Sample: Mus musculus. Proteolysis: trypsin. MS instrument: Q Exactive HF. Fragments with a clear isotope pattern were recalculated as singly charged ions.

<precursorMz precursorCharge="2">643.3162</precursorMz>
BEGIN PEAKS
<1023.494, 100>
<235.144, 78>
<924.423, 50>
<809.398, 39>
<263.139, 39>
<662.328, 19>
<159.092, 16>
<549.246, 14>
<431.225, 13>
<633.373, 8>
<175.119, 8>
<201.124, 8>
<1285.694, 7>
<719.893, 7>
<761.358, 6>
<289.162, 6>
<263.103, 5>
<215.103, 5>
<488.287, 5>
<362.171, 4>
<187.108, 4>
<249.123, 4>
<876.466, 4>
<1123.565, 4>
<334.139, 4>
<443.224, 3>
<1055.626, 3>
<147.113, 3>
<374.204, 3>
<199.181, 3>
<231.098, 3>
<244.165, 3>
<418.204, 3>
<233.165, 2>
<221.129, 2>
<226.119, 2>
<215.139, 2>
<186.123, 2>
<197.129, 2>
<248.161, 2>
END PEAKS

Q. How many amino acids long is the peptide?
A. Residue count: 10.

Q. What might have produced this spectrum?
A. YVVDFLMENR 0.99

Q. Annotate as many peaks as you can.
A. 175.12 y1, 187.11 internal VD-CO, 215.10 internal VD, 235.14 a2, 263.10 internal DF, 263.14 b2, 289.16 y2, 362.17 internal VDF, 418.20 y3, 549.25 y4, 662.33 y5, 809.40 y6, 924.42 y7, 1023.49 y8

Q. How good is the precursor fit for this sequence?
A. The calculated value is m/z 643.3159, and the resulting error is +0.5 ppm.